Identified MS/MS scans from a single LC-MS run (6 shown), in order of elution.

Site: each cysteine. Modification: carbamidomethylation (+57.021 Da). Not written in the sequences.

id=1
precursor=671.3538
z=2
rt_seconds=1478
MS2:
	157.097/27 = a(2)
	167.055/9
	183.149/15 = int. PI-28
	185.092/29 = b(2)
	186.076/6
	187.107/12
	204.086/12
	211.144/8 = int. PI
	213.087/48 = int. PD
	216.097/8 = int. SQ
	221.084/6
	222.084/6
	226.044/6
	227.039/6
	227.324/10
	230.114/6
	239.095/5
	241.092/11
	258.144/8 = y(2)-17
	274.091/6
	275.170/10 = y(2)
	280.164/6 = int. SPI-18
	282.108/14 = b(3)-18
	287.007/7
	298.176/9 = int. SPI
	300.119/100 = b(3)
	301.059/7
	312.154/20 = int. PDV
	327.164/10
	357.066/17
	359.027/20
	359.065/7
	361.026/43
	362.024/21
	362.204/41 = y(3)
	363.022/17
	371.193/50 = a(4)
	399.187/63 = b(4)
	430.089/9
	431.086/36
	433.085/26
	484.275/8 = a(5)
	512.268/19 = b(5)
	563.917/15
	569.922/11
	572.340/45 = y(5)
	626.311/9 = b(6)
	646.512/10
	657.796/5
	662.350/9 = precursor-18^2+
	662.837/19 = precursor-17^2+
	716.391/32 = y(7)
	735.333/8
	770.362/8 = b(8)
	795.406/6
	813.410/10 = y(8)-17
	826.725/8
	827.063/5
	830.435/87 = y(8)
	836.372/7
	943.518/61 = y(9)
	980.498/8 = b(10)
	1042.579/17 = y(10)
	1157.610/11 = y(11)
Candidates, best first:
* SPDVINGSPISQK, near certain, 99%
Calculated mass: 1340.6936 Da
Cleavages seen: 8 of 12
Order taken from the database: S1-P2, G7-S8, P9-I10, Q12-K13

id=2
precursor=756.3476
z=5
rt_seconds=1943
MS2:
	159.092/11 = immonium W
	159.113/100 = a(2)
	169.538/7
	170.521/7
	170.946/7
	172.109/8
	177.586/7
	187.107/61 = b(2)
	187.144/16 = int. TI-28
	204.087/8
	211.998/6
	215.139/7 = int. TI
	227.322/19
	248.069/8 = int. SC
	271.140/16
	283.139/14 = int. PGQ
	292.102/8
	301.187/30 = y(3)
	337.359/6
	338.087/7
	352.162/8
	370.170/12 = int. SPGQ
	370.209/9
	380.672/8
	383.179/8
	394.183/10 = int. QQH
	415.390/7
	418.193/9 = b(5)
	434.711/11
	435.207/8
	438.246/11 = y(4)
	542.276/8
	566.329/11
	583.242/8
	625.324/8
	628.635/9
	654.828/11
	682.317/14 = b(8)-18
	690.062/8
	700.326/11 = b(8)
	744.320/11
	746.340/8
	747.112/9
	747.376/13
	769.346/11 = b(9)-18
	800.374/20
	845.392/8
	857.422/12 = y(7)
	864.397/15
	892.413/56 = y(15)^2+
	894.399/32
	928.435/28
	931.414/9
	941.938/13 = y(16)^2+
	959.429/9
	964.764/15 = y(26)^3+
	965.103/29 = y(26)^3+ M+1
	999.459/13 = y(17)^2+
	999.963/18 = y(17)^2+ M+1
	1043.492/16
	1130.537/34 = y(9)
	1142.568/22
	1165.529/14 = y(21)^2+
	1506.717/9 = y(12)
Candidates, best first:
* SVSGSPGQSVTISCTGTSSDVGGYNYVSWYQQHPGK, very likely, 90%
Calculated mass: 3776.7013 Da
Cleavages seen: 13 of 35
Order taken from the database: S1-V2, S3-S5, P6-Q8, S9-V10, T11-T15, G16-S19, G22-Y24, N25-V27, S28-W29, Y30-Q32, P34-K36

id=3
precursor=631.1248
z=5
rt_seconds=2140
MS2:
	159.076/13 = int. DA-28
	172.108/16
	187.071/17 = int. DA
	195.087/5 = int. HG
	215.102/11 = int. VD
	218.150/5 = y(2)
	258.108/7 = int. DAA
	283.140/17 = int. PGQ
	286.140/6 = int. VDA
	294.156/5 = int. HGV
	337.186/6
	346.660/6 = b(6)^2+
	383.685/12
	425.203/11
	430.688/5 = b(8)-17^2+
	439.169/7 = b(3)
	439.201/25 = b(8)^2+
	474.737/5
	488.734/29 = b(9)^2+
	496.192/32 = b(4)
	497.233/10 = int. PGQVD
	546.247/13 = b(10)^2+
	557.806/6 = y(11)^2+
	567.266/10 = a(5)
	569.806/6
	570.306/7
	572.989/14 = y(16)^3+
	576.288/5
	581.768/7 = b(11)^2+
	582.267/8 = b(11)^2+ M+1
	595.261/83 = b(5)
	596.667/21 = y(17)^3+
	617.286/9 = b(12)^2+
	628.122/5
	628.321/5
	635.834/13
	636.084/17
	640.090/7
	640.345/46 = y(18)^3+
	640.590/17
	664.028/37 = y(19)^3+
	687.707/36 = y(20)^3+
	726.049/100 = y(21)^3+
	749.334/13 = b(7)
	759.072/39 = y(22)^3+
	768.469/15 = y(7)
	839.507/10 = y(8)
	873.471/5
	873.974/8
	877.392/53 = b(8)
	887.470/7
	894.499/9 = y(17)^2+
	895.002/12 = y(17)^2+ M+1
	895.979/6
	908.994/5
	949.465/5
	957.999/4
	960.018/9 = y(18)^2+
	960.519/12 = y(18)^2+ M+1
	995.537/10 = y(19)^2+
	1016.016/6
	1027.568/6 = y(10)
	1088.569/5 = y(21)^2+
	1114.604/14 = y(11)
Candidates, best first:
* DWHGVPGQVDAAMAGRIYISGMAPRPSLAK, near certain, 99%
Calculated mass: 3150.5855 Da
Cleavages seen: 17 of 29
Order taken from the database: D1-H3, G15-I19, G21-M22, P24-L28, A29-K30

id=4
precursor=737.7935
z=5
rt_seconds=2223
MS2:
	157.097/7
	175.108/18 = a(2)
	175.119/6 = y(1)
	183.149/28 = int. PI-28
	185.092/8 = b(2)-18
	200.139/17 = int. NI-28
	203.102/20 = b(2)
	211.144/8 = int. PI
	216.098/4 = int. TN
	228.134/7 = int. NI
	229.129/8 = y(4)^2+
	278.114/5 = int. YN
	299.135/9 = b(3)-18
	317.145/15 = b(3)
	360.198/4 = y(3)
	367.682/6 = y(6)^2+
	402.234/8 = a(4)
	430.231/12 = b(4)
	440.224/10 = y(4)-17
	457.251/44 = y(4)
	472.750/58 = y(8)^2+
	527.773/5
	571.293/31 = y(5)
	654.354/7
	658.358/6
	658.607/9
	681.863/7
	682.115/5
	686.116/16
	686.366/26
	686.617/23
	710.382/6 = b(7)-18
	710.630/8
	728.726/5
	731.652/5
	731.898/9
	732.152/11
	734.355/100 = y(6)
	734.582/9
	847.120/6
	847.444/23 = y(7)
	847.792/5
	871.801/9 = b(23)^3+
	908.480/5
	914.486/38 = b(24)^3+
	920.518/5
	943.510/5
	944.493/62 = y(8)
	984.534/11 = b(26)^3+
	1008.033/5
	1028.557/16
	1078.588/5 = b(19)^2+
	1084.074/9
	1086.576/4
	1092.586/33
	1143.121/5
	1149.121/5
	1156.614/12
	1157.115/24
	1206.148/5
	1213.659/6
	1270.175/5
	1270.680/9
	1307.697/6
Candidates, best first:
* TTNIQGINLLFSSRRGHLFLQTDQPIYNPGQR, very likely, 90%
Calculated mass: 3683.9285 Da
Cleavages seen: 12 of 31
Order taken from the database: Q5-F19, L20-D23, G30-Q31

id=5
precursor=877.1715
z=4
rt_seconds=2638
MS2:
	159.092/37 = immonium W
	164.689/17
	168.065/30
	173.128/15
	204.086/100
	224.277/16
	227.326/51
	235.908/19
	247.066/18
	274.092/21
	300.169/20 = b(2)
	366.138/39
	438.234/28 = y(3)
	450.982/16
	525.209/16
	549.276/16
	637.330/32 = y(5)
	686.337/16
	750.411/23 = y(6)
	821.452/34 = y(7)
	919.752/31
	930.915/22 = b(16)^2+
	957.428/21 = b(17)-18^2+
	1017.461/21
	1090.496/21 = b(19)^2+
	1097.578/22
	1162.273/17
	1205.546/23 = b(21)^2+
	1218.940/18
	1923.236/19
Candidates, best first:
* WLNEQRYYGGGYGSTQATFMVFQALAQYQK, very likely, 90%
Calculated mass: 3504.6561 Da
Cleavages seen: 8 of 29
Order taken from the database: W1-L2, N3-Q16, A17-F19, M20-V21, F22-Q23, A26-Q27, Y28-K30

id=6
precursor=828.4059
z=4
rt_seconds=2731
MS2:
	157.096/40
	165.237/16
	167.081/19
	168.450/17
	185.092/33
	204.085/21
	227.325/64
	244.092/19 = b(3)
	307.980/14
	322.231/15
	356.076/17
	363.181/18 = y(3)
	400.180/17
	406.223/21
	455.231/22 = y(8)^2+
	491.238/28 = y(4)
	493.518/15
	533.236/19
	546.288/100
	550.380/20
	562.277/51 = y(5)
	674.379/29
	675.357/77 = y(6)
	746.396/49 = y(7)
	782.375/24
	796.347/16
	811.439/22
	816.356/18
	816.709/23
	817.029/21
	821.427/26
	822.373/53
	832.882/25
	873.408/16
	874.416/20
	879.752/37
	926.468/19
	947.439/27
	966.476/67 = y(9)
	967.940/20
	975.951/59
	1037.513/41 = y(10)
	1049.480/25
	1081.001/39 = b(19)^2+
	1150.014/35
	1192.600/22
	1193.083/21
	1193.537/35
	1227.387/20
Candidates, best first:
* AGDFLEANYM[+15.9949]NLQRSYTVAIAGYALAQMGR, very likely, 90%
Calculated mass: 3309.5911 Da
Cleavages seen: 10 of 29
Order taken from the database: A1-D3, F4-A19, M28-R30

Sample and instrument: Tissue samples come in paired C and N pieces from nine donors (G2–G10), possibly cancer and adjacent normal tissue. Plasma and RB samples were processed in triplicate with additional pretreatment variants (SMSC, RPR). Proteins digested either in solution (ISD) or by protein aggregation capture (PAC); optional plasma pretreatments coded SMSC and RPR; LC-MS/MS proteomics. Conditions of this sample: material: plasma. Proteolysis was carried out with trypsin. Peptide fragmentation: HCD.